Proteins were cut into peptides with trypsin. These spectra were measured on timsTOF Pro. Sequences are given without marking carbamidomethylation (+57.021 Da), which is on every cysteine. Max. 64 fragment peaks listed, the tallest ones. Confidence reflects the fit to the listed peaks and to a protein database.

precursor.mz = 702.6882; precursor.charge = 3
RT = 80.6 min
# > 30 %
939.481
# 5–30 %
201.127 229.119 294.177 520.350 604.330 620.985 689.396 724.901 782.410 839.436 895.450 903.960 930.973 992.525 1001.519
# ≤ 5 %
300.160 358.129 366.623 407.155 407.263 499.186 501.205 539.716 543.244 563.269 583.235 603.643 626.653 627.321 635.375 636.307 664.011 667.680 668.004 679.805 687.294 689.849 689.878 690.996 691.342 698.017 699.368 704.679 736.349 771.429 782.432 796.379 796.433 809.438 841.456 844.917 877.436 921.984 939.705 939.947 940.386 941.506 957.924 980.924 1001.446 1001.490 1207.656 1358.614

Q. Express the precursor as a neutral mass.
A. 2105.043 Da. Working: subtract the proton mass 1.00728 from the m/z, then multiply by 3.

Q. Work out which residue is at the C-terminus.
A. K = lysine.

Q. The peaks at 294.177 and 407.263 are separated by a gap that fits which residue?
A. For a gap of 113.086, the match is leucine or isoleucine (L/I), with residue mass 113.084.

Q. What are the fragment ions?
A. 294.177 [y2 +FK], 407.263 [y3 +I], 520.350 [y4 +L], 635.375 [y5 +N[Deamidated]], 992.525 [y8 +DEL], 1207.656 [y10 +SK], 604.330 [y10(2+)], 689.396 [y12(2+) +GL], 724.901 [y13(2+) +A], 782.410 [y14(2+) +D], 839.436 [y15(2+) +N], 903.960 [y16(2+) +E], 939.481 [y17(2+) +A], 626.653 [y17(3+)], 229.119 [b2 +DI], 300.160 [b3 +A], 543.244 [b5 +EN], 1358.614 [b13], 679.805 [b13(2+)], 736.349 [b14(2+) +L], 895.450 [y16-17(2+)], 930.973 [y17-17(2+)], 201.127 [a2]

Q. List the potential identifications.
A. DIAENDAGLSKDELN[Deamidated]LIFK (prob. 99%)